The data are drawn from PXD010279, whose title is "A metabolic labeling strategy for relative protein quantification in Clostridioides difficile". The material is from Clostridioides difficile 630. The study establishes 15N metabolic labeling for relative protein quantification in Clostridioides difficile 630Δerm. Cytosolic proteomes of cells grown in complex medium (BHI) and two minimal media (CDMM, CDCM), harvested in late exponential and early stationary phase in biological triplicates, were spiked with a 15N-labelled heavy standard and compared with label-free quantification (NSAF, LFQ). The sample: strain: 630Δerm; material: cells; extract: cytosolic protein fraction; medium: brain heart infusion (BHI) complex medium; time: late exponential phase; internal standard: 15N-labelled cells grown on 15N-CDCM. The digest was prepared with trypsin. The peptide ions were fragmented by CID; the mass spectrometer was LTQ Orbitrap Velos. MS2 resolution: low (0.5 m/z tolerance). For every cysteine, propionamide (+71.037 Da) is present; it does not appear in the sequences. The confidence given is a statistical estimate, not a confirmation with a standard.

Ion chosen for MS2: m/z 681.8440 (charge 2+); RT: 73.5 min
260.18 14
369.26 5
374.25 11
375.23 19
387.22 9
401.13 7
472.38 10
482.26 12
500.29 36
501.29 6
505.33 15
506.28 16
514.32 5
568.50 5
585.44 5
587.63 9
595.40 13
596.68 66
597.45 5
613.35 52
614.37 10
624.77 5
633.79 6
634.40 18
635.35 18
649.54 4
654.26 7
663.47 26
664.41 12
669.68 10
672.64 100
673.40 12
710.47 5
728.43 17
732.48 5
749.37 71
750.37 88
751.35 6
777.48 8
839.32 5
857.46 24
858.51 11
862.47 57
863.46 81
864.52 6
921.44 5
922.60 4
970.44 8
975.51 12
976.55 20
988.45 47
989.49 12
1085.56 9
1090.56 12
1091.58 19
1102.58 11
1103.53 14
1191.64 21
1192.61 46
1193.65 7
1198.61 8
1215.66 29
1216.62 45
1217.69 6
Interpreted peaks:
260.18  y2
375.23  y3
506.28  y4
635.35  y5
750.37  y6
863.46  y7
976.55  y8
1091.58  y9
1192.61  y10
596.68  y10^2
387.22  b4
500.29  b5
613.35  b6
728.43  b7
857.46  b8
988.45  b9
1103.53  b10
1216.62  b11
732.48  y6-H2O
369.26  b4-H2O
482.26  b5-H2O
595.40  b6-H2O
710.47  b7-H2O
839.32  b8-H2O
970.44  b9-H2O
1085.56  b10-H2O
1198.61  b11-H2O
472.38  a5
585.44  a6
672.64  prec-H2O^2
501.29  b5 M+1
614.37  b6 M+1
751.35  y6 M+1
858.51  b8 M+1
864.52  y7 M+1
989.49  b9 M+1
1193.65  y10 M+1
1217.69  b11 M+1
Assignment: AVTDLLDEMN[+0.9840]IK, 0.99
Elemental formula: C58H99N13O22S | Monoisotopic mass: 1361.6748 Da | Bonds covered: 10 of 11 | Taxon: Clostridioides difficile | Neutral mass: 1361.673 Da | Residues the ladder does not order: A1-V2